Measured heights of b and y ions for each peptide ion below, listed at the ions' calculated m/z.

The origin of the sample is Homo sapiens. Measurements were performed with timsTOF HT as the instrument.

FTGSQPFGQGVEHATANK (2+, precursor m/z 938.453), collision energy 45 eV
261.156 40 y2
332.193 96 y3
504.278 100 y5
521.235 77 b5
641.337 79 y6
765.357 88 b7
770.379 49 y7
926.469 84 y9

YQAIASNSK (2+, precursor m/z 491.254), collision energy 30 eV
348.188 80 y3
435.220 39 y4
506.257 38 y5
619.341 54 y6
690.378 100 y7

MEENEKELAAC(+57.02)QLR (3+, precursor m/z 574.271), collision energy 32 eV
416.262 53 y3
544.798 94 y9^2
576.292 91 y4
647.329 73 y5
666.340 84 y11^2
718.366 36 y6
730.862 100 y12^2
831.451 94 y7
960.493 47 y8

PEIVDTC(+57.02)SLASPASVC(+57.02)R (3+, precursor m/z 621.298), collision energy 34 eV
340.187 100 b3
345.174 38 y6^2
388.690 33 y7^2
439.255 29 b4
521.250 58 y4
554.282 36 b5
592.287 16 y5
655.330 29 b6
689.340 90 y6
776.372 33 y7
815.360 21 b7
847.409 35 y8
902.392 21 b8
960.493 15 y9

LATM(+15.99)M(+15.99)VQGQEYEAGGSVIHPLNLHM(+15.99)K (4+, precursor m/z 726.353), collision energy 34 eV
294.148 95 y2
580.247 53 b5
679.315 100 b6
745.401 51 y14^2
807.374 42 b7
864.395 23 b8
868.471 28 y7
891.454 41 y16^2
992.454 42 b9
1048.515 88 y19^2
1121.497 28 b10

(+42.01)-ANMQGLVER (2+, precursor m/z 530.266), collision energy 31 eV
359.138 48 b3
403.230 100 y3
516.314 56 y4
573.336 68 y5
701.394 85 y6
832.435 44 y7

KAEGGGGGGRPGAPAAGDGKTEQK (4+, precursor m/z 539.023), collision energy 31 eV
345.693 39 y6^2
404.214 76 y3
467.235 76 y9^2
491.247 41 b12^2
505.262 74 y4
526.765 53 b13^2
646.329 56 b16^2
663.836 61 y14^2
690.378 46 y6
732.353 100 b18^2
805.405 29 y7
827.412 78 b10
862.427 24 y8
912.951 48 y21^2
933.464 57 y9
1004.501 31 y10

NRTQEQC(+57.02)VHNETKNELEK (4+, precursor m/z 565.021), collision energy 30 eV
431.237 30 y7^2
459.198 61 b7^2
621.310 40 y10^2
629.300 100 b5
632.325 23 y5
749.329 40 b12^2
757.359 22 b6
861.468 46 y7
990.510 23 y8
1104.553 45 y9